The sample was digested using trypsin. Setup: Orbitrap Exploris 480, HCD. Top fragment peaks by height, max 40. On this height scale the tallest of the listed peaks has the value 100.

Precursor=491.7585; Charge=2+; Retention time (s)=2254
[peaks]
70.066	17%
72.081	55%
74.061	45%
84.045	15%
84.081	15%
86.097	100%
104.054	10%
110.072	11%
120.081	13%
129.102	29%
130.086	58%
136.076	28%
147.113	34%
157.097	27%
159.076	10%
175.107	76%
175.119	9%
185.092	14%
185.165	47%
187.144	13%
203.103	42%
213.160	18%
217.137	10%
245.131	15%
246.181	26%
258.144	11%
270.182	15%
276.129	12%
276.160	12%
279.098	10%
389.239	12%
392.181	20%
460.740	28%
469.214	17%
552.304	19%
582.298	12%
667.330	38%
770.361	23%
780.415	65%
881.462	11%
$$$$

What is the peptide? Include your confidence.
TTLDYLEK
How sure: 99%

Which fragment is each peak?
86.097 (imm L/I) | 175.107 (a(2)+) | 780.415 (y(6)+) | 130.086 (y(1)-NH3+) | 74.061 (a(1)+) | 203.103 (b(2)+) | 667.330 (y(5)+) | 147.113 (y(1)+) | 129.102 (y(1)-H2O+) | 136.076 (imm Y) | 392.181 (internal LDY) | 552.304 (y(4)+) | 84.081 (imm K-NH3) | 84.045 (imm E-H2O) | 185.092 (b(2)-H2O+) | 389.239 (y(3)+) | 258.144 (y(2)-H2O+) | 881.462 (y(7)+) | 279.098 (internal DY)

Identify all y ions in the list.
y1, y3, y4, y5, y6 and y7.

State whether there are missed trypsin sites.
Zero.